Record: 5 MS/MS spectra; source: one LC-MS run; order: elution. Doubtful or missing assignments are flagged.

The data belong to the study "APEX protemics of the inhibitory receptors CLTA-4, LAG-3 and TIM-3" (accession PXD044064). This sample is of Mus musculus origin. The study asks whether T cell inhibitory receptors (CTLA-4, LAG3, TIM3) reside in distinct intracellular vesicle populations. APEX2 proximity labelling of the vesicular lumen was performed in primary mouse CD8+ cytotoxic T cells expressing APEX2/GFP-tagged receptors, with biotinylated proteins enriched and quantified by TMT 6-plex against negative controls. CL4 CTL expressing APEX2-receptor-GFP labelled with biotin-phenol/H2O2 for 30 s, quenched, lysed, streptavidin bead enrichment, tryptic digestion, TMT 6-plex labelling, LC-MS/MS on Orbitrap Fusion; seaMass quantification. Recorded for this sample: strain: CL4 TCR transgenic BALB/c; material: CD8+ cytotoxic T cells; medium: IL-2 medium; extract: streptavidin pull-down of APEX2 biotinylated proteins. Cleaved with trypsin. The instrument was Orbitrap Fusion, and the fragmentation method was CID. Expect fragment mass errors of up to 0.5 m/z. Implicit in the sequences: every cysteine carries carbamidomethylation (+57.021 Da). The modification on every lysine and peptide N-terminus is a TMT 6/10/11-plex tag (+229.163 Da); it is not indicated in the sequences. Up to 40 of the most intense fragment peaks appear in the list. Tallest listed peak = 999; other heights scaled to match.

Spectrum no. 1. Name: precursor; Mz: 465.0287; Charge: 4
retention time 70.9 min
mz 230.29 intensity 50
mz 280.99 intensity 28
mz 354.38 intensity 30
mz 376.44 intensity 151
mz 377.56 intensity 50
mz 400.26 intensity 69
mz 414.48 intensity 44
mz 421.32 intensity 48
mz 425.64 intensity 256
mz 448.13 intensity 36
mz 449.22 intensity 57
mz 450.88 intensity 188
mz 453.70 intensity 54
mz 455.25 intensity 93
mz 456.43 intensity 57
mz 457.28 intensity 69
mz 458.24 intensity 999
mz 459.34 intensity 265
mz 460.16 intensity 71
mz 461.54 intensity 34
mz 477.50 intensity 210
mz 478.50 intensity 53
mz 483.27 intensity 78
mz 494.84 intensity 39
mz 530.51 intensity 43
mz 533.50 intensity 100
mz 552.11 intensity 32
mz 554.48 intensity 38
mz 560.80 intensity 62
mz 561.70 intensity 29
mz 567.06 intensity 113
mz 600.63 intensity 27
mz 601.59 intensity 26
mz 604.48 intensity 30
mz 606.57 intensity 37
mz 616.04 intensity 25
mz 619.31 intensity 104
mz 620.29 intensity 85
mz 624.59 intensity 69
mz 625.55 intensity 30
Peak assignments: 376.44 (y1) | 477.50 (y2) | 606.57 (y3) | 567.06 (b6-18^2+) | 377.56 (y1 13C) | 478.50 (y2 13C)
Top hit: M(ox)KGM(ox)VITETK
Probability correct: 0.40
Lower-ranked matches: another sequence or form (confidence 0.60)

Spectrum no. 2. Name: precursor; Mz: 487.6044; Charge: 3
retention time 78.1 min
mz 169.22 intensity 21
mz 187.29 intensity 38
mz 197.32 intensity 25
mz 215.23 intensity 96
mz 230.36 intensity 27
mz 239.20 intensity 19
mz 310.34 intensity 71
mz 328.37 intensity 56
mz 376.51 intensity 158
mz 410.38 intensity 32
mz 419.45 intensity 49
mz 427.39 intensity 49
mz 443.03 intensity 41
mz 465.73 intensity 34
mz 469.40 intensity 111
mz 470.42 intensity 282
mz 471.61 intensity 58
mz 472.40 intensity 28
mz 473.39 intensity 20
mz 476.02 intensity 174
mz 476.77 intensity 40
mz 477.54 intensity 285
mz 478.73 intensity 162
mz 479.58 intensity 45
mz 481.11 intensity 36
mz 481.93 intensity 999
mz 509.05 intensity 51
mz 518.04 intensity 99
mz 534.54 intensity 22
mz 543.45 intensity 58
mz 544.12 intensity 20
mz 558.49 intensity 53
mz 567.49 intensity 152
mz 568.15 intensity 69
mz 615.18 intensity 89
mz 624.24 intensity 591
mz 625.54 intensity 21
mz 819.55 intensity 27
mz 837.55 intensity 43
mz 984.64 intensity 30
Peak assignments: none
Top hit: no reliable match

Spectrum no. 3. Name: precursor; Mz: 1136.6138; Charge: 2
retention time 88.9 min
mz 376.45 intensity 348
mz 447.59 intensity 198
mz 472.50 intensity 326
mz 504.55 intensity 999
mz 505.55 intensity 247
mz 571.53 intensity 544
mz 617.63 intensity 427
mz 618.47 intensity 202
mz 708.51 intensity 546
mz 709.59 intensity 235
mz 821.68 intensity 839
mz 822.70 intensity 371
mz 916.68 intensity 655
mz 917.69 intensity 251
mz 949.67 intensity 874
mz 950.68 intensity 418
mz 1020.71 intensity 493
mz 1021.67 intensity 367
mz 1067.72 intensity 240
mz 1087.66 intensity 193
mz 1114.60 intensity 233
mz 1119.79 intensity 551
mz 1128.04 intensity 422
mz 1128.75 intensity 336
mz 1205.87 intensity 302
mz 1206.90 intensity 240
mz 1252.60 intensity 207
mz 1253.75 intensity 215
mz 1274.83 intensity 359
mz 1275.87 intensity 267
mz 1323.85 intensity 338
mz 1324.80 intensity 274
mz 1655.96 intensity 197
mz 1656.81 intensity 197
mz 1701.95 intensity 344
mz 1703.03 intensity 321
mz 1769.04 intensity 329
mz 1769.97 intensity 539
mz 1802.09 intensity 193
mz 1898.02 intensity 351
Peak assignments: none
Top hit: no peptide assigned

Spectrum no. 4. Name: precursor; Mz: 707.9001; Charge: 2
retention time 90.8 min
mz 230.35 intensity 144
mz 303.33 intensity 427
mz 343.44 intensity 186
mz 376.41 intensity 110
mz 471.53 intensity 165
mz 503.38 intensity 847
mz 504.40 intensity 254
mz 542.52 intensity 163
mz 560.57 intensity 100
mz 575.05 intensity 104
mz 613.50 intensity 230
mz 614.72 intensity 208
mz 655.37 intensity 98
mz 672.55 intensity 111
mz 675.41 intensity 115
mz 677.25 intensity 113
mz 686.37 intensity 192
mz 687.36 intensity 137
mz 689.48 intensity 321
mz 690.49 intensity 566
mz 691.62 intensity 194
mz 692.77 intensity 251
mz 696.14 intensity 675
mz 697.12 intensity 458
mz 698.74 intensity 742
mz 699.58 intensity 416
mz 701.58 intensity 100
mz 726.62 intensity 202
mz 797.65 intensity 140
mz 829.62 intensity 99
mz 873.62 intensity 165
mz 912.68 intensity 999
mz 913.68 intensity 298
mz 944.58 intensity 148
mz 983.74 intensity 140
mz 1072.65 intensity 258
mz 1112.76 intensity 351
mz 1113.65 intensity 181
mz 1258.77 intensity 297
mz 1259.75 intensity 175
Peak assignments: 303.33 (y2) | 503.38 (y4) | 689.48 (y6) | 1072.65 (y10) | 343.44 (b1) | 726.62 (b5) | 797.65 (b6) | 912.68 (b7) | 1112.76 (b9) | 672.55 (y6-17) | 698.74 (prec-18^2+) | 504.40 (y4 13C) | 913.68 (b7 13C) | 1113.65 (b9 13C)
Top hit: LPANTADISQR
Probability correct: 0.25
Lower-ranked matches: another sequence or form (confidence 0.75)

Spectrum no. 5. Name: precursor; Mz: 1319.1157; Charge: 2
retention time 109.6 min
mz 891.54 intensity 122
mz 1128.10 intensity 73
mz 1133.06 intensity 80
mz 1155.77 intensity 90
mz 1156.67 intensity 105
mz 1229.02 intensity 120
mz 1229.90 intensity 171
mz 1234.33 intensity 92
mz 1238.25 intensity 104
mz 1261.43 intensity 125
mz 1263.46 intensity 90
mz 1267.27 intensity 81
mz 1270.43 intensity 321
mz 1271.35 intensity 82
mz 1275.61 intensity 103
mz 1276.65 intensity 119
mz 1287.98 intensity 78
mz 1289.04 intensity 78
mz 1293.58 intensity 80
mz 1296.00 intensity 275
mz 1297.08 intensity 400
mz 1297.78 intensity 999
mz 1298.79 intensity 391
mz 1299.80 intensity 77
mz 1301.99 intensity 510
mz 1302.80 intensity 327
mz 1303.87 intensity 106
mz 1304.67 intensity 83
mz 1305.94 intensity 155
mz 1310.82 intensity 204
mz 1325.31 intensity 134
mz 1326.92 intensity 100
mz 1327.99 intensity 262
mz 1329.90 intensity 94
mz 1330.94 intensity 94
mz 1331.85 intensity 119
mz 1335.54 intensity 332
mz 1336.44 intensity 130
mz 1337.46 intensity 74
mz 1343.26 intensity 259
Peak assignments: none
Top hit: none found